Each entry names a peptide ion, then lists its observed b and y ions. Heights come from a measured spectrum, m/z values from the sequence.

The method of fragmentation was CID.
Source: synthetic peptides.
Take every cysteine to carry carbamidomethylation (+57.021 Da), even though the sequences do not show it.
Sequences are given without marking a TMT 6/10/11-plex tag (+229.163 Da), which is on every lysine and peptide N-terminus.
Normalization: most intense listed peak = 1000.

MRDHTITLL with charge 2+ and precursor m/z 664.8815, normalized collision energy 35
[599.334,1000] "b8++"; [632.339,690] "b3"; [542.792,640] "b7++"
[492.268,260] "b6++"; [697.424,240] "y6"; [435.726,70] "b5++"
[983.529,70] "b6"; [517.312,40] "b2"; [769.398,40] "b4"
[385.202,30] "b4++"; [560.365,30] "y5"; [459.318,20] "y4"
[484.780,20] "y8++"; [968.552,20] "y8"; [245.186,10] "y2"
[361.211,10] "b1"; [870.445,10] "b5"; [1084.577,10] "b7"

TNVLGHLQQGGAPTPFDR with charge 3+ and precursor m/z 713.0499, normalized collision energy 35
[426.250,1000] "b6++"; [546.822,1000] "b8++"; [703.391,980] "b12++"
[732.367,960] "y6"; [917.448,820] "y9"; [667.873,670] "b11++"
[482.793,530] "b7++"; [851.494,480] "b6"; [610.851,470] "b9++"
[1045.506,470] "y10"; [657.413,440] "b4"; [639.362,370] "b10++"
[534.267,330] "y4"; [1173.565,310] "y11"; [860.426,300] "y8"
[964.578,260] "b7"; [544.329,220] "b3"; [802.441,180] "b14++"
[803.405,160] "y7"; [982.015,160] "b17++"; [445.261,90] "b2"
[635.315,90] "y5"; [1286.649,90] "y12"; [643.828,80] "y12++"
[740.868,60] "y14++"; [1092.636,60] "b8"; [924.502,50] "b16++"
[1405.775,50] "b12"; [587.286,40] "y11++"; [331.218,30] "b1"
[751.917,30] "b13++"; [290.146,20] "y2"; [366.687,20] "y6++"
[437.214,20] "y3"; [459.227,20] "y9++"; [523.257,20] "y10++"
[714.435,20] "b5"; [903.966,20] "y17++"; [402.206,10] "y7++"
[797.410,10] "y15++"; [1220.695,10] "b9"

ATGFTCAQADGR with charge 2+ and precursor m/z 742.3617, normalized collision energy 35
[1252.583,1000] "b10"; [232.140,370] "y2"; [1183.516,280] "y11"
[1082.468,170] "y10"; [707.393,160] "b5"; [1066.519,160] "b8"
[606.345,150] "b4"; [938.460,150] "b7"; [301.207,140] "b1"
[867.423,130] "b6"; [878.378,110] "y8"; [459.276,90] "b3"
[402.255,80] "b2"; [1137.556,80] "b9"; [617.300,70] "y6"
[777.331,70] "y7"; [1025.447,70] "y9"; [1309.604,60] "b11"
[546.263,40] "y5"; [418.204,30] "y4"; [541.738,30] "y10++"
[347.167,20] "y3"; [389.169,10] "y7++"

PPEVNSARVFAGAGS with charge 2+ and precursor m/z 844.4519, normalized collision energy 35
[1361.681,1000] "y14"; [763.420,830] "b13++"; [1135.585,760] "y12"
[553.318,740] "b3"; [791.931,720] "b14++"; [835.442,660] "y9"
[727.901,490] "b12++"; [699.391,460] "b11++"; [1036.517,400] "y11"
[766.430,340] "b5"; [652.387,320] "b4"; [540.804,280] "b8++"
[663.872,240] "b10++"; [922.474,230] "y10"; [924.499,180] "b7"
[568.296,150] "y12++"; [853.462,140] "b6"; [764.405,130] "y8"
[590.338,100] "b9++"; [1264.628,100] "y13"; [418.225,80] "y9++"
[1326.737,70] "b10"; [1080.600,60] "b8"; [1397.774,60] "b11"
[509.235,40] "y6"; [1179.668,30] "b9"; [327.223,20] "b1"
[362.167,20] "y5"; [608.304,20] "y7"; [632.818,20] "y13++"
[681.344,10] "y14++"; [1454.795,10] "b12"

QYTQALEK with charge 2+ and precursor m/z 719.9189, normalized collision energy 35
[689.440,1000] "y4"; [1081.609,640] "y7"; [1063.562,520] "b7"
[376.276,460] "y1"; [918.546,430] "y6"; [358.229,410] "b1"
[618.402,320] "y3"; [821.435,300] "b5"; [505.318,290] "y2"
[934.520,290] "b6"; [622.340,280] "b3"; [750.398,280] "b4"
[521.292,260] "b2"; [817.498,190] "y5"; [345.223,30] "y4++"
[409.253,20] "y5++"; [541.308,20] "y7++"

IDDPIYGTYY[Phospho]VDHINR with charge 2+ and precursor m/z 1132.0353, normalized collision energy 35
[573.308,1000] "b3"; [1690.762,550] "y13"; [539.305,360] "y4"
[458.281,230] "b2"; [987.958,190] "b14++"; [1724.766,160] "b12"
[1593.710,130] "y12"; [946.508,120] "b6"; [1317.562,110] "y10"
[783.445,100] "b5"; [1805.789,100] "y14"; [1003.530,90] "b7"
[1044.979,70] "b15++"; [1104.578,60] "b8"; [1480.626,60] "y11"
[343.254,50] "b1"; [630.774,40] "y9++"; [654.332,40] "y5"
[753.400,40] "y6"; [903.398,40] "y14++"; [996.430,40] "y7"
[1159.493,40] "y8"; [1260.541,40] "y9"; [1267.641,40] "b9"
[402.246,30] "y3"; [845.885,30] "y13++"; [1510.670,30] "b10"
[1609.739,30] "b11"; [659.285,20] "y10++"; [670.361,20] "b4"
[740.816,20] "y11++"; [797.359,20] "y12++"; [931.416,20] "b13++"
[1974.909,20] "b14"; [960.912,10] "y15++"

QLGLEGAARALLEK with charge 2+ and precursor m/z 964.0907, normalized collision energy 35
[1157.720,1000] "y9"; [770.461,958] "b5"; [785.480,708] "y13++"
[376.276,625] "y1"; [1551.906,625] "b13"; [1569.953,625] "y13"
[776.456,604] "b13++"; [579.364,562] "y9++"; [1456.869,479] "y12"
[528.334,375] "b3"; [641.418,375] "b4"; [802.524,375] "y5"
[898.520,375] "b7"; [358.229,354] "b1"; [618.402,312] "y3"
[471.313,271] "b2"; [505.318,271] "y2"; [1125.658,250] "b9"
[1286.763,250] "y10"; [731.486,208] "y4"; [1422.863,208] "b12"
[1029.662,188] "y7"; [711.935,167] "b12++"; [728.938,167] "y12++"
[827.482,167] "b6"; [1309.779,167] "b11"; [655.393,125] "b11++"
[1100.699,125] "y8"; [1196.695,125] "b10"; [1399.847,125] "y11"
[969.557,104] "b8"; [700.427,83] "y11++"; [643.885,62] "y10++"
[563.333,42] "b9++"; [598.851,42] "b10++"; [515.335,21] "y7++"

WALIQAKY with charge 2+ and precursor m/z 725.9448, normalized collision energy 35
[635.408,1000] "b7++"; [600.371,480] "b3"; [851.519,370] "y5"
[1035.640,370] "y7"; [713.455,290] "b4"; [487.287,280] "b2"
[738.435,270] "y4"; [610.376,260] "y3"; [964.603,250] "y6"
[416.250,240] "b1"; [539.339,200] "y2"; [841.513,190] "b5"
[912.550,110] "b6"

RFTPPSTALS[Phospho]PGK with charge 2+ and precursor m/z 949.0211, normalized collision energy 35
[530.350,1000] "y3"; [881.469,280] "y6"; [634.387,250] "b3"
[1263.655,210] "y10"; [376.276,190] "y1"; [761.387,160] "b12++"
[1367.692,160] "b10"; [1200.694,110] "b9"; [915.525,100] "b6"
[1166.602,90] "y9"; [1087.610,70] "b8"; [684.350,60] "b10++"
[386.271,50] "b1"; [433.297,50] "y2"; [697.348,50] "y4"
[1069.549,50] "y8"; [810.432,40] "y5"; [1016.573,40] "b7"
[1521.766,40] "b12"; [533.340,30] "b2"; [600.851,30] "b9++"
[731.440,30] "b4"; [756.389,30] "y12++"; [535.278,20] "y8++"
[544.309,20] "b8++"; [828.493,20] "b5"; [982.517,20] "y7"
[1511.771,20] "y12"; [441.238,10] "y6++"; [458.266,10] "b6++"
[632.331,10] "y10++"; [1364.702,10] "y11"

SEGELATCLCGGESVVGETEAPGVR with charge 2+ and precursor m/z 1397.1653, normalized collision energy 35
[915.453,1000] "y9"; [1200.622,987] "y12"; [632.309,899] "b4"
[745.393,848] "b5"; [816.430,848] "b6"; [1014.521,747] "y10"
[1443.707,684] "y15"; [1593.709,684] "b13"; [1603.738,671] "y16"
[1878.877,658] "b16"; [1350.623,633] "b10"; [1977.901,544] "y19"
[1876.853,494] "y18"; [499.299,430] "y5"; [729.389,430] "y7"
[917.478,418] "b7"; [1190.592,418] "b9"; [1716.822,367] "y17"
[1113.590,354] "y11"; [1680.741,354] "b14"; [1077.508,342] "b8"
[1779.809,316] "b15"; [428.262,228] "y4"; [1464.666,203] "b12"
[503.266,190] "b3"; [1329.664,190] "y13"; [446.245,165] "b2"
[1386.686,152] "y14"; [858.432,139] "y8"; [628.341,127] "y6"
[1239.068,114] "y24++"; [989.454,76] "y19++"; [722.357,63] "y15++"
[1174.547,63] "y23++"; [802.373,51] "y16++"; [1407.645,51] "b11"
[1935.899,51] "b17"; [938.930,25] "y18++"; [600.815,13] "y12++"

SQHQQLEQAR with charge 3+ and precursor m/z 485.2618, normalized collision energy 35
[419.722,1000] "b5++"; [582.320,908] "b3"; [355.693,898] "b4++"
[616.341,765] "y5"; [476.264,714] "b6++"; [744.400,653] "y6"
[445.261,551] "b2"; [503.257,500] "y4"; [540.785,326] "b7++"
[291.664,306] "b3++"; [374.215,286] "y3"; [436.733,235] "y7++"
[505.262,214] "y8++"; [640.333,204] "b9++"; [872.458,184] "y7"
[604.815,173] "b8++"; [175.119,92] "y1"; [246.156,92] "y2"
[710.378,92] "b4"; [317.202,41] "b1"; [308.674,31] "y5++"
[372.704,20] "y6++"; [569.292,20] "y9++"